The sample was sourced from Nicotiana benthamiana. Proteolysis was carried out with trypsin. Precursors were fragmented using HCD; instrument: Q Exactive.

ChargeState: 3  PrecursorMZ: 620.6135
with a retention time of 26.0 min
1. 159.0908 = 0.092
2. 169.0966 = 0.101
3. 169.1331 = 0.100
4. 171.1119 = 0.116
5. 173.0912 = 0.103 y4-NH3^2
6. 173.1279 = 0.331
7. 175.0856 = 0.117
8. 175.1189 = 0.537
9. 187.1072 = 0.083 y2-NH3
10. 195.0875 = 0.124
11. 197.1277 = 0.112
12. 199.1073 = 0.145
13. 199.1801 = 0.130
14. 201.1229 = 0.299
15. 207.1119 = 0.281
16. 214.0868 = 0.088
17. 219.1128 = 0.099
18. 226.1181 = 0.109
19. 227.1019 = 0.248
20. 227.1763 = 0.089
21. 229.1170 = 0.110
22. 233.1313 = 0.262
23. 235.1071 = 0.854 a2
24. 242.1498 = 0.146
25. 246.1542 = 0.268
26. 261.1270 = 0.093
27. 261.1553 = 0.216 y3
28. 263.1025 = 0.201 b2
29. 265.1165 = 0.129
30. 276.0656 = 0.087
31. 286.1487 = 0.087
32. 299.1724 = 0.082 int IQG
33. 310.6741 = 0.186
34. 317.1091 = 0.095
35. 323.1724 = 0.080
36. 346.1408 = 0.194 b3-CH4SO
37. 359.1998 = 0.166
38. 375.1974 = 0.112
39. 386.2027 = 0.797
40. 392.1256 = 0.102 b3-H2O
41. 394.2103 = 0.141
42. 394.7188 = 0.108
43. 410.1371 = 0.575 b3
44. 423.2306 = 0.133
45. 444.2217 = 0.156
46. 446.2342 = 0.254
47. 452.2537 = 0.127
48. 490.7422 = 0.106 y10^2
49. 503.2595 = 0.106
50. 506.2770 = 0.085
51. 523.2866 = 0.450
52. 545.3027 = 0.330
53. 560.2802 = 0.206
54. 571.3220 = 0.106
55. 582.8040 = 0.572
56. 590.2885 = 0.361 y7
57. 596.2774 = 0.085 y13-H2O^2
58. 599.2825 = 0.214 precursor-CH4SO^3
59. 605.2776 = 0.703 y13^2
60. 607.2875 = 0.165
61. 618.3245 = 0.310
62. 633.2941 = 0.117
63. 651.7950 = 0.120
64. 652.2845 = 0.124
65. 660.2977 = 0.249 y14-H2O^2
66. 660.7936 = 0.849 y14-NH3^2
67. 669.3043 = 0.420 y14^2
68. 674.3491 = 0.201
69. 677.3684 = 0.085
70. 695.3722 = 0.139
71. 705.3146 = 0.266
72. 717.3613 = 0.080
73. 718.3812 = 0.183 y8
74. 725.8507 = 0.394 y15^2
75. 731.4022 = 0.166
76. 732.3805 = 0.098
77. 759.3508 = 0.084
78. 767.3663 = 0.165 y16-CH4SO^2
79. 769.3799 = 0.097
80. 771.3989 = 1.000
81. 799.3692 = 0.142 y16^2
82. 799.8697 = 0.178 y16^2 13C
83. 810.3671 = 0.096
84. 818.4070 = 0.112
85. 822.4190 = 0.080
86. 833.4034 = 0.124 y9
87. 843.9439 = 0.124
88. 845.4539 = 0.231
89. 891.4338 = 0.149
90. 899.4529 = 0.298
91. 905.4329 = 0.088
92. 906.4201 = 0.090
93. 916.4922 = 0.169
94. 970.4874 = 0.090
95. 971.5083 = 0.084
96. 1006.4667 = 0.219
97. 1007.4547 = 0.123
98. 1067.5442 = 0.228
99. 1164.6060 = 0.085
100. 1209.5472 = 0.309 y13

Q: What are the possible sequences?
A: DFM[Oxidation]IQGGDFDKGNGTGGK (very high, 99%)

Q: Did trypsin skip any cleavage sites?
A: Number missed: 1, directly after K11.

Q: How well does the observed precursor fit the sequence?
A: Computed m/z 620.6125, giving +1.7 ppm error.

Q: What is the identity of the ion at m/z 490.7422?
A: The annotation at m/z 490.7422 is y10^2, which stands for the last 10 residues (FDKGNGTGGK), charge 2+.

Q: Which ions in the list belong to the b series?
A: b2 and b3.